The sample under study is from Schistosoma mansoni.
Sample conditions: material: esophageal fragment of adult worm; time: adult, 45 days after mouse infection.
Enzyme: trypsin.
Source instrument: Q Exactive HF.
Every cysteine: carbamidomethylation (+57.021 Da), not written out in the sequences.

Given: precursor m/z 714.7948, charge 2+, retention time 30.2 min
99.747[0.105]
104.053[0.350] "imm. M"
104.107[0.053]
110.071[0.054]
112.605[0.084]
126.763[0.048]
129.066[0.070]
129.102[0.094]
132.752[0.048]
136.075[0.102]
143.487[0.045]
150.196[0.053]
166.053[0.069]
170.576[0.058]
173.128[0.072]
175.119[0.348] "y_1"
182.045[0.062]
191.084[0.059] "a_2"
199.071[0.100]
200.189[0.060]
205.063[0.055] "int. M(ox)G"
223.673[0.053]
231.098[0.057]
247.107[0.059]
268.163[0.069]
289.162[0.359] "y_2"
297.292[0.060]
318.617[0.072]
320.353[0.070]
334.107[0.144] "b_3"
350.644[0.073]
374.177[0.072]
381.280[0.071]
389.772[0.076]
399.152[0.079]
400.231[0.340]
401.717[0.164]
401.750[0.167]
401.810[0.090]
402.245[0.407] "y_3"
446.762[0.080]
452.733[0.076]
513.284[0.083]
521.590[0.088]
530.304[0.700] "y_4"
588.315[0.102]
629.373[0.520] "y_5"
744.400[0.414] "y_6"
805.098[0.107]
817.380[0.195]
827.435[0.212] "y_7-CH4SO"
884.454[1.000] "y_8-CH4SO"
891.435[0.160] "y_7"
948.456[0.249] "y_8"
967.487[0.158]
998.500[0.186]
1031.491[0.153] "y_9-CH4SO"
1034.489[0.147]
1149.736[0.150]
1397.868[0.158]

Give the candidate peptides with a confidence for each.
  MSDM(ox)GM(ox)DVQINR | 0.98

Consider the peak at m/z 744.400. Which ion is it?
The ion y_6 gives the peak at m/z 744.400; it corresponds to the last 6 residues (DVQINR), charge 1+.

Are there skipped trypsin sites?
No site was missed.

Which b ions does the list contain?
b3.